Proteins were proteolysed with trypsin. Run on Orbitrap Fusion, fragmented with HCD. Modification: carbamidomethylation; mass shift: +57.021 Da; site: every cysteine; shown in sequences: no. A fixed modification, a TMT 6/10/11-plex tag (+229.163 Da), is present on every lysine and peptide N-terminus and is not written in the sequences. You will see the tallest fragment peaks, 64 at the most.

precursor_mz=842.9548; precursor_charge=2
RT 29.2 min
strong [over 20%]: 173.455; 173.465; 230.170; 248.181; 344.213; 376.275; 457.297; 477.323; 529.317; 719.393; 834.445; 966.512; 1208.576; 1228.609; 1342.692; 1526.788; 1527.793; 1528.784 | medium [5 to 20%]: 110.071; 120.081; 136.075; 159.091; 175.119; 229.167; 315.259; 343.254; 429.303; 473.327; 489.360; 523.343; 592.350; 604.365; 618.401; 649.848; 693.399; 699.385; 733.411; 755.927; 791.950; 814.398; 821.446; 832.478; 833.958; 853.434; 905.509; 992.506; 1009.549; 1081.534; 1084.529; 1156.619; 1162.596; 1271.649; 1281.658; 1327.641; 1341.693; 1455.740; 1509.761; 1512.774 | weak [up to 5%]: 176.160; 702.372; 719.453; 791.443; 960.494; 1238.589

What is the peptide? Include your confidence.
NIFDLCTDTK
Posterior probability: 99%

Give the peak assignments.
* 230.170 = intact tag
* 477.323 = y2+
* 719.393 = b4+
* 376.275 = y1+
* 966.512 = y6+
* 344.213 = b1+
* 457.297 = b2+
* 1208.576 = b8+
* 834.445 = precursor-NH3++
* 1228.609 = y8+
* 1342.692 = y9+ isotope
* 120.081 = immonium F
* 832.478 = b5+
* 853.434 = y5+
* 1341.693 = y9+
* 1081.534 = y7+
* 429.303 = a2+
* 693.399 = y4+
* 604.365 = b3+
* 992.506 = b6+
* 592.350 = y3+
* 702.372 = b4-NH3+

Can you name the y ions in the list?
y1, y2, y3, y4, y5, y6, y7, y8 and y9.

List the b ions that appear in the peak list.
b1, b2, b3, b4, b5, b6 and b8.

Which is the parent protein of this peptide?
DDB1- and CUL4-associated factor 1 (DCAF1, Q9Y4B6), residues 1353 to 1362.

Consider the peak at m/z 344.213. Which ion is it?
The signal at m/z 344.213 corresponds to b1+, namely the first residue (N), charge 1+.